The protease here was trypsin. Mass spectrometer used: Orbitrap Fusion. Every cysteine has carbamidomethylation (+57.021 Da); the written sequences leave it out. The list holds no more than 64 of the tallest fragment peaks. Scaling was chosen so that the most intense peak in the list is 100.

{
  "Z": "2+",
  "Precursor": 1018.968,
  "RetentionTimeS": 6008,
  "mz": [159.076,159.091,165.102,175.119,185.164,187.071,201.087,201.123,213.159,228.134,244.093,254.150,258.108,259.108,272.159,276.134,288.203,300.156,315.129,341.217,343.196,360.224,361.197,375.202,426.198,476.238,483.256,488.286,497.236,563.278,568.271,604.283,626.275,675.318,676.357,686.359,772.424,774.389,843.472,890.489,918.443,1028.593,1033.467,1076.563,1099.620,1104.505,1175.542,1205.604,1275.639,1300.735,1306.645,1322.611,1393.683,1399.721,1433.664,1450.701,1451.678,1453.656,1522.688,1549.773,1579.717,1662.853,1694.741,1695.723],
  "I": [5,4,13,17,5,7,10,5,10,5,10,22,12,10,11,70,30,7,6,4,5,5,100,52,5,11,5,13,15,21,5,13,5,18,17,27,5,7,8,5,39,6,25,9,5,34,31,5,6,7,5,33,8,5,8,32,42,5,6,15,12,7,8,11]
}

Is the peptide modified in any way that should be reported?
No modification to report.

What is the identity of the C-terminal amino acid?
Arginine, i.e. R.

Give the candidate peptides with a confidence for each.
* ASLADGAEFAADGSVAGADWR [secure, 99%]

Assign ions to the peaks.
mz,ion
361.197,y2
918.443,y9
1104.505,y11
1322.611,y13
1175.542,y12
1033.467,y10
254.150,b3-H2O
675.318,y6
175.119,y1
497.236,b6-H2O
604.283,y5
1579.717,y16
258.108,int(GAE)
272.159,b3
244.093,int(ADG)
201.087,int(AE)
1694.741,y17
1433.664,b16
187.071,int(AD)
300.156,int(LAD)
774.389,y7
315.129,int(ADGA)
1522.688,y15
343.196,b4
228.134,int(VAG)
568.271,b7-H2O
201.123,int(SL)
159.076,b2
159.091,immonium W